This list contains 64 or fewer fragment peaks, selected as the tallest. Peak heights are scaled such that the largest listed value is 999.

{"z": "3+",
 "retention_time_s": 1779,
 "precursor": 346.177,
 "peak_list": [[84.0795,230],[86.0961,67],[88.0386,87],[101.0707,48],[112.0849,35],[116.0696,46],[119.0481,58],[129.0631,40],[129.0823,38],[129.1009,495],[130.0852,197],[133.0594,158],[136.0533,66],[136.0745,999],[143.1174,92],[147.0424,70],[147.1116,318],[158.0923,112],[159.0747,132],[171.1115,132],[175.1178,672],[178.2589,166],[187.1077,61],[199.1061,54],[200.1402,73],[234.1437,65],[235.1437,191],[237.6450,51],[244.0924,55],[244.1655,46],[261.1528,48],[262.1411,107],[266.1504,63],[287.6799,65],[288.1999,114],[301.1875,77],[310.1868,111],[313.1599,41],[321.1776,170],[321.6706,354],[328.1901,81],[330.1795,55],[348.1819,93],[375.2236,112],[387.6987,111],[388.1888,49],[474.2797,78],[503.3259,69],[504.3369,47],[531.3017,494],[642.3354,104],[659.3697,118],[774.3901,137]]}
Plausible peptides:
  YVDQGGNKR 0.99
Formula: C43H69N15O15
Theoretical neutral mass: 1035.5098 Da
Share of listed intensity explained: 49%
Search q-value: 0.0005
Observed mass: 1035.509 Da
Explained peaks:
- imm(D), 88.04
- imm(Q), 101.07
- imm(Y), 136.07
- y1-NH3, 158.09
- y1, 175.12
- a2, 235.14
- y4 2+, 237.65
- int(DQ), 244.09
- y5 2+, 266.15
- y6-NH3 2+, 321.67
- y6 2+, 330.18
- y7 2+, 387.70
- y4, 474.28
- y5, 531.30
- y6-NH3, 642.34
- y6, 659.37
- y7, 774.39

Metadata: Sample details: organism: Saccharomyces cerevisiae. The proteins had been digested by trypsin. Fragmentation: HCD.